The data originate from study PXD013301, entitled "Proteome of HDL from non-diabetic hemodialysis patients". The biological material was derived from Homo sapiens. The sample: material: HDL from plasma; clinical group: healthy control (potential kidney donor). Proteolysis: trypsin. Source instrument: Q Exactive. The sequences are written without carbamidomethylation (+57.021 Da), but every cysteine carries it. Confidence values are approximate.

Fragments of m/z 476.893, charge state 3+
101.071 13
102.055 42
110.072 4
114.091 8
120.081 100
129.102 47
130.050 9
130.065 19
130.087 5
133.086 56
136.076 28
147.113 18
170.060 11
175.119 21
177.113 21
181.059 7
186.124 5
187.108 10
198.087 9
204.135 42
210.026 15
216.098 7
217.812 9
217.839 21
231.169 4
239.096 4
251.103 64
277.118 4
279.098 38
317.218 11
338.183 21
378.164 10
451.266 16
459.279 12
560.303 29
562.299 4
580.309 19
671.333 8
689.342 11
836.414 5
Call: DYVSQFEGS(fo)ALGK - fairly confident
Modified residues: formylation on S9 | Cleavages seen: 8 of 12 | Protein match: Apolipoprotein A-I (APOA1, P02647) | Location: 52-64 | Order not fixed by the main ion series: D1-Y2, S4-Q5, G8-A10
Annotation: {"imm. F": 120.081, "a2": 251.103, "y1-18": 129.102, "y2": 204.135, "imm. E": 102.055, "b2": 279.098, "y6": 560.303, "imm. Y": 136.076, "y1": 147.113, "imm. Q": 101.071, "y3": 317.218, "y7": 689.342, "y2-17": 187.108, "b3": 378.164, "SQ-18 internal": 198.087, "y7-18": 671.333, "SQ internal": 216.098, "y1-17": 130.087, "y8": 836.414, "y2-18": 186.124, "FE internal": 277.118}